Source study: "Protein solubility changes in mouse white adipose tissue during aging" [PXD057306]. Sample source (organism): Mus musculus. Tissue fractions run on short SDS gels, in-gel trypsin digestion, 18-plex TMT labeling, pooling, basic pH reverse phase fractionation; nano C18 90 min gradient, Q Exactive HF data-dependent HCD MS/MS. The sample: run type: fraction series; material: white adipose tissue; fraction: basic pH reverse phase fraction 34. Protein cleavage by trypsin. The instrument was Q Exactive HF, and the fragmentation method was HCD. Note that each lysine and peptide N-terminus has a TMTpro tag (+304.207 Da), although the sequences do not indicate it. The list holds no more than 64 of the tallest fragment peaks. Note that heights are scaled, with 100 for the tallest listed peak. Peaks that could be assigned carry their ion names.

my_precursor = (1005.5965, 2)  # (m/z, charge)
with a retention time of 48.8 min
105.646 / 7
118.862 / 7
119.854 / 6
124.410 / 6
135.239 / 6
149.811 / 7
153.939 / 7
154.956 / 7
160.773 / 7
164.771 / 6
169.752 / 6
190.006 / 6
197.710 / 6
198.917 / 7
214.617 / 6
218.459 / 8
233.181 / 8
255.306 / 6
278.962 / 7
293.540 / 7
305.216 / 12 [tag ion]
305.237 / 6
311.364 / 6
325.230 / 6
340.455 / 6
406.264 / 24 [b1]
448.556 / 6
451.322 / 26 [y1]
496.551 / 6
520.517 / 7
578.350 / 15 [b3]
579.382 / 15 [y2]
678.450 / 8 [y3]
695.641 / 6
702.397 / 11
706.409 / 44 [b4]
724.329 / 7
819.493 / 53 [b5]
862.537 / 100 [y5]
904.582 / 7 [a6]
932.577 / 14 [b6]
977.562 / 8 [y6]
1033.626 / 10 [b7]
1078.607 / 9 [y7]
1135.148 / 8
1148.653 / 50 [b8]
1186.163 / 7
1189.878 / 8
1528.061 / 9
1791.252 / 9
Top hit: TTAQLLTDPSVQK
Certainty: 99%
Chemical formula: C76[13C]14H154N18[15N]4O28 | Precursor mass error: +6.5 ppm | Explained intensity: 62% | Bonds covered: 10 of 12 | From protein: Ciliary microtubule inner protein 2A (Cimip2a, Q9D4K5) | Protein positions: 38-50 | Species: Mus musculus | Order taken from the database: T2-A3, P9-S10